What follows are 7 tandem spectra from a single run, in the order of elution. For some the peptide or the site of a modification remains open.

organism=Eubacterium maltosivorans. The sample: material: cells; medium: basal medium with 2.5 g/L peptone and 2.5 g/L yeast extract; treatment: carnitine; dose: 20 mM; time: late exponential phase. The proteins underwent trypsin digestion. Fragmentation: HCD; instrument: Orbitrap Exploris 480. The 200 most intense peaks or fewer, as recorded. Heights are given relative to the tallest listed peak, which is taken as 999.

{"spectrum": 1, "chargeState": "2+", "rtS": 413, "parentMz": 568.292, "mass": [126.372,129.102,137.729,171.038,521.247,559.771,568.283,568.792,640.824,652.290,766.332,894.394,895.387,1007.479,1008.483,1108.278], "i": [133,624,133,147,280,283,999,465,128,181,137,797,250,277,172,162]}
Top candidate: KIQNMGGTMR
Conf.: high
Calculated monoisotopic mass: 1134.5638 Da; Precursor neutral mass: 1134.569 Da; Stretches of unproven order: G6-R10
Fragment matches: 894.394 (y(8)+), 559.771 (parent-NH3++), 521.247 (y(5)+), 1007.479 (y(9)+), 652.290 (y(6)+), 1008.483 (y(9)+ 13C), 766.332 (y(7)+)

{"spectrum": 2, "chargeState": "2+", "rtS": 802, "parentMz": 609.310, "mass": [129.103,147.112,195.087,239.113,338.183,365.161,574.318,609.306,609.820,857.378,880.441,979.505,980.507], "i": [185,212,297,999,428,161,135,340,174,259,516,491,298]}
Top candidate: THVAEGFDTIK
Conf.: fairly high
Calculated monoisotopic mass: 1216.6088 Da; Precursor neutral mass: 1216.605 Da; Stretches of unproven order: T1-H2, A4-D8, T9-I10
Fragment matches: 239.113 (b(2)+), 880.441 (y(8)+), 979.505 (y(9)+), 338.183 (b(3)+), 609.306 (parent++), 980.507 (y(9)+ 13C), 857.378 (b(8)+), 147.112 (y(1)+), 129.103 (y(1)-H2O+)

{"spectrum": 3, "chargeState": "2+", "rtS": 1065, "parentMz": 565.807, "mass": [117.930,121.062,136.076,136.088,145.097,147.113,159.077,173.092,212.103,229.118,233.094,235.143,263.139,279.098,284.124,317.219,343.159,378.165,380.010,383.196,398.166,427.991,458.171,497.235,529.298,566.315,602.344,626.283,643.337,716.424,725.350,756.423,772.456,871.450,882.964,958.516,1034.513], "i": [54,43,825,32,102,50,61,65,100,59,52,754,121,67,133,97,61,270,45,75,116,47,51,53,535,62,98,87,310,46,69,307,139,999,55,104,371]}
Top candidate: ATGEGIEALAAK
Conf.: fairly high
Calculated monoisotopic mass: 1129.5979 Da; Precursor neutral mass: 1129.599 Da; Stretches of unproven order: A1-T2, G3-E4, G5-I6, E7-A11
Fragment matches: 772.456 (y(8)+), 398.166 (b(5)-H2O+), 958.516 (y(10)+), 145.097 (a(2)+), 212.103 (b(3)-H2O+), 602.344 (y(6)+), 173.092 (b(2)+), 147.113 (y(1)+)

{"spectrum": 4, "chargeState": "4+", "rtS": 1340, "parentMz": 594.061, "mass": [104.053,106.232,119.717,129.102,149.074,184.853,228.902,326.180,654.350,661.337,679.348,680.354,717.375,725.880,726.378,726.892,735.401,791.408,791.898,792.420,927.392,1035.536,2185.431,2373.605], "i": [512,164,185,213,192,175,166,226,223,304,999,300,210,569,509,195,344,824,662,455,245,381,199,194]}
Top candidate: VHTVGNAIMSGTGIGDKPVTGYAK
Conf.: low
Precursor neutral mass: 2372.215 Da
Fragment matches: 679.348 (b(7)+), 791.408 (y(16)++), 725.880 (y(15)++), 104.053 (imm M), 726.378 (y(15)++ 13C), 1035.536 (y(10)+), 735.401 (y(7)+), 661.337 (b(7)-H2O+), 680.354 (b(7)+ 13C), 129.102 (y(1)-H2O+), 717.375 (y(15)-NH3++)

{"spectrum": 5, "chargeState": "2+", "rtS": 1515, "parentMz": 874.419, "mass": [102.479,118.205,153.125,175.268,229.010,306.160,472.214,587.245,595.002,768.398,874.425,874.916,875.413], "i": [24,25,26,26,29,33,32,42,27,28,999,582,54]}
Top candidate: AERDDLIAQTEAEMR
Conf.: low
Precursor neutral mass: 1746.823 Da
Fragment matches: 587.245 (b(5)+), 306.160 (y(2)+), 472.214 (b(4)+)

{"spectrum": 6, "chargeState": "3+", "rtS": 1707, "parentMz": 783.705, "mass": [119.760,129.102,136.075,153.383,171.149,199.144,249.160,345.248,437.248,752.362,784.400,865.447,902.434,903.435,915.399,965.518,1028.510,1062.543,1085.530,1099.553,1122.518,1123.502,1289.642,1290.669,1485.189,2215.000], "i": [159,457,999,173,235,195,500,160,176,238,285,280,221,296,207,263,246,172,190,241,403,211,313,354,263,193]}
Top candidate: IIGDHTDLYAQGYFDYDSKK
Conf.: fairly high
Calculated monoisotopic mass: 2348.0961 Da; Precursor neutral mass: 2348.093 Da; Stretches of unproven order: I1-D7, G12-Y13, F14-K20
Fragment matches: 136.075 (imm Y), 129.102 (y(1)-H2O+), 1122.518 (y(9)+), 865.447 (b(8)+), 1028.510 (b(9)+), 1099.553 (b(10)+), 752.362 (b(7)+), 902.434 (y(7)+)

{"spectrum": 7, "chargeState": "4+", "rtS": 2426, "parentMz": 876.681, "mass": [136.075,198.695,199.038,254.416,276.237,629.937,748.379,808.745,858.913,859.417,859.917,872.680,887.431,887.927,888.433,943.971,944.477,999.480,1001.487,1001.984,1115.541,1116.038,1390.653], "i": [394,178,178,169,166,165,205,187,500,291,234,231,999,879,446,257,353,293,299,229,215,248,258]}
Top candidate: AKEQLDAGADYLDLNIGPAEKDGEELMQWGVK
Conf.: low
Precursor neutral mass: 3502.695 Da
Fragment matches: 887.431 (y(16)++), 887.927 (y(16)++ 13C), 858.913 (y(15)++), 888.433 (y(16)++ 13C2), 136.075 (imm Y), 944.477 (y(17)++ 13C), 999.480 (b(10)+), 859.417 (y(15)++ 13C), 1390.653 (b(13)+), 943.971 (y(17)++), 859.917 (y(15)++ 13C2), 748.379 (y(6)+)